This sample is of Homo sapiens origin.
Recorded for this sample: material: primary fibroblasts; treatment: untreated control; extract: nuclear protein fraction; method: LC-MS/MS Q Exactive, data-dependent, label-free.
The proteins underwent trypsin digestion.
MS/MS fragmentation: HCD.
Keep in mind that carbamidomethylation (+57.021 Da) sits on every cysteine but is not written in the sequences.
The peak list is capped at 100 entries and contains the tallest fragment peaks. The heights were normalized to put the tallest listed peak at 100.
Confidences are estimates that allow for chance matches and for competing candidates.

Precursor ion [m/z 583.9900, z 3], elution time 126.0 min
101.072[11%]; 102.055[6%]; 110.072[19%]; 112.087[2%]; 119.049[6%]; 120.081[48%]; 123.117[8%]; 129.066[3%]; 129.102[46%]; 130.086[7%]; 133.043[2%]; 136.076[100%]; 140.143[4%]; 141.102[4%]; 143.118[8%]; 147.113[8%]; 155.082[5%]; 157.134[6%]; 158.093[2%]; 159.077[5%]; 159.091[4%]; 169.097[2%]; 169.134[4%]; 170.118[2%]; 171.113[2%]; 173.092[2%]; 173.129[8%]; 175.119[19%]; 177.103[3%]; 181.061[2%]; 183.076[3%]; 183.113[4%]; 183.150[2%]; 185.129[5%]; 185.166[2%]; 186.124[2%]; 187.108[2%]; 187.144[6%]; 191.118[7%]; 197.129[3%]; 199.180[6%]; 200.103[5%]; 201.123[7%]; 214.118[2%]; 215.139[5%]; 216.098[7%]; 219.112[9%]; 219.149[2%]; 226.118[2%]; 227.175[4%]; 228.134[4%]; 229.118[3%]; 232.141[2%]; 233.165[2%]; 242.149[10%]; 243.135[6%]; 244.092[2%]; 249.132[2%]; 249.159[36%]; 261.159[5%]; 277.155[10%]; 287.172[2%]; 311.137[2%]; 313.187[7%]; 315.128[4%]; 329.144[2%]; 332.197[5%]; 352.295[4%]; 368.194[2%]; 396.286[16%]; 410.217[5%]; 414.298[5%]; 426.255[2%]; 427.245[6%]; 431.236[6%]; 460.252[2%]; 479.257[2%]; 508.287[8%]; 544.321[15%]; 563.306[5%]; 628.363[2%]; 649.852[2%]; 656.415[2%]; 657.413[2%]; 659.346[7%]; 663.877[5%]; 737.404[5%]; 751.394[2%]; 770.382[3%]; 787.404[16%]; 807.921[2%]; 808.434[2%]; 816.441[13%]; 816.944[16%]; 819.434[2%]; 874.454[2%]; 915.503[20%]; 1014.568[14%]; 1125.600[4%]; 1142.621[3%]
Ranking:
#1 YLFALQVKQDLAQGR: very likely, 90%
Modified residues: none
Formula: C80H128N22O22
Precursor mass error: -5.2 ppm
Matched intensity: 56%
Protein match: FERM, ARHGEF and pleckstrin domain-containing protein 1 (FARP1, Q9Y4F1)
Position in protein: 134-148
Protein's organism: Homo sapiens
Residues whose order the peaks leave open: Y1-L2, A12-Q13
Peak assignments:
- 175.119: y1
- 232.141: y2
- 431.236: y4
- 544.321: y5
- 659.346: y6
- 787.404: y7
- 915.503: y8
- 1014.568: y9
- 1142.621: y10
- 628.363: y11^2
- 663.877: y12^2
- 277.155: b2
- 158.093: y1-NH3
- 770.382: y7-NH3
- 1125.600: y10-NH3
- 563.306: y10-NH3^2
- 249.159: a2
- 157.134: internal-AL-CO
- 185.129: internal-AL
- 191.118: internal-FA-CO
- 200.103: internal-AQ
- 201.123: internal-DL-CO
- 216.098: internal-QD-CO
- 219.112: internal-FA
- 228.134: internal-QV
- 229.118: internal-DL
- 233.165: internal-LF-CO
- 242.149: internal-LQ
- 244.092: internal-QD
- 261.159: internal-LF
- 313.187: internal-ALQ
- 332.197: internal-LFA
- 460.252: internal-FALQ
- 101.072: immonium Q
- 112.087: immonium R-NH3
- 120.081: immonium F
- 136.076: immonium Y